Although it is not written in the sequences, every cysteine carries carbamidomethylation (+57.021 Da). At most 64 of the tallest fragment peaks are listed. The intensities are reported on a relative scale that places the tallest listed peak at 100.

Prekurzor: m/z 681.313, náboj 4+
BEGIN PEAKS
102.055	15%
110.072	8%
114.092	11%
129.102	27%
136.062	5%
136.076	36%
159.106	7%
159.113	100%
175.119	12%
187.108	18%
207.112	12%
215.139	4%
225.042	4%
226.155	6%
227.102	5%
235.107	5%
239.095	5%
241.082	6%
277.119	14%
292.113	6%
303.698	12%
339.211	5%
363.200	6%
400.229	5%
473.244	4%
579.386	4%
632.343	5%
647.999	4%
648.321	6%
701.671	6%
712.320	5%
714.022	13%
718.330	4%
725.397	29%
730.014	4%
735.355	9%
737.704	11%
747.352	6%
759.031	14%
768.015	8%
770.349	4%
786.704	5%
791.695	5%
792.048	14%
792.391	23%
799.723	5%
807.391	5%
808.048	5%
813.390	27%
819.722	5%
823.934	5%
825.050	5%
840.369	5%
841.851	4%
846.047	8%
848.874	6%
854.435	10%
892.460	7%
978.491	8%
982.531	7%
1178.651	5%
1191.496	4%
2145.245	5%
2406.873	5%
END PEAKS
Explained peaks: 175.12 (y1 +R) | 400.23 (y3 +QP) | 725.40 (y6 +PVE) | 363.20 (y6^2) | 854.44 (y7 +E) | 982.53 (y8 +K) | 1178.65 (y10 +PV) | 768.02 (y19^3) | 791.70 (y20^3 +A) | 846.05 (y21^3 +Y) | 187.11 (b2 +SV) | 823.93 (y14-H3PO4^2) | 892.46 (y15-H3PO4^2) | 978.49 (y17-H3PO4^2) | 159.11 (a2) | 207.11 (internal-YA-CO) | 227.10 (internal-EP) | 235.11 (internal-YA) | 102.06 (immonium E) | 110.07 (immonium H) | 136.08 (immonium Y)
Best match: SVYATM[Oxidation]GDHENRS[Phospho]PVKEPVEQPR
Estimated confidence: firm, 99%
Alternative assignments: none
Modified residues: oxidation on M6 and phosphorylation on S13
Share of listed intensity explained: 48%
Source protein: Msx2-interacting protein (SPEN, Q96T58)
Protein positions: 1906-1928
Neutral mass: 2721.223 Da
Residues whose order the peaks leave open: S1-V2, T5-S13, P14-V15, P18-E20, Q21-P22

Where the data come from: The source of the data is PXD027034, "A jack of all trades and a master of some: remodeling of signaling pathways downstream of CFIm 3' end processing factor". The biological material was derived from Homo sapiens. Recorded for this sample: material: cultured cells (cell line). Instrument used: Q Exactive HF.